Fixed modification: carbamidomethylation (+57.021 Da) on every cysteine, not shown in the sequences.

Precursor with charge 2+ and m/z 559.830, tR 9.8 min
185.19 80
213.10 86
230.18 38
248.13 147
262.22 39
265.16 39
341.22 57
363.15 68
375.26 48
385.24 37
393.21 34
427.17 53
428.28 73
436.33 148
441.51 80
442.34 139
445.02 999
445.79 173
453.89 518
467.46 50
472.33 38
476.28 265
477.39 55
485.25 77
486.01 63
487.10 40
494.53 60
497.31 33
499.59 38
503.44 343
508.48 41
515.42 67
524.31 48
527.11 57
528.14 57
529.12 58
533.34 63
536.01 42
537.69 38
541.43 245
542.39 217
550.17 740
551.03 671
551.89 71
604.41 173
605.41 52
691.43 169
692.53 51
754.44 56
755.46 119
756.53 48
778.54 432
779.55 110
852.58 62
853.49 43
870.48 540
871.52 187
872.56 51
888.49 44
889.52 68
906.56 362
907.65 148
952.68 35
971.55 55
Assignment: LVQSSKTISR
Match confidence: confident
Mods: none | Intensity explained: 36% | Bond coverage: 8 of 9 | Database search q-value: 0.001 | Species: Bacillus subtilis
What each peak is: 185.19 a2, 213.10 b2, 262.22 y2, 341.22 b3, 375.26 y3, 428.28 b4, 453.89 y8^2, 476.28 y4, 477.39 y4+i, 497.31 b5-H2O, 503.44 y9^2, 515.42 b5, 604.41 y5, 605.41 y5+i, 691.43 y6, 692.53 y6+i, 778.54 y7, 779.55 y7+i, 888.49 y8-H2O, 889.52 y8-NH3, 906.56 y8, 907.65 y8+i

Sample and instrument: The sample was taken from Bacillus subtilis subsp. subtilis str. 168. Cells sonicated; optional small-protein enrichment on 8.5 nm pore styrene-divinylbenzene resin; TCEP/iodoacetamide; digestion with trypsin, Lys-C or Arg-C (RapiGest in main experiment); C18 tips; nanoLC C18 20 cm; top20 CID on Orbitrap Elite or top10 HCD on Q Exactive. enzyme=trypsin. Fragmentation by CID. Fragment m/z values are accurate only to about 0.5.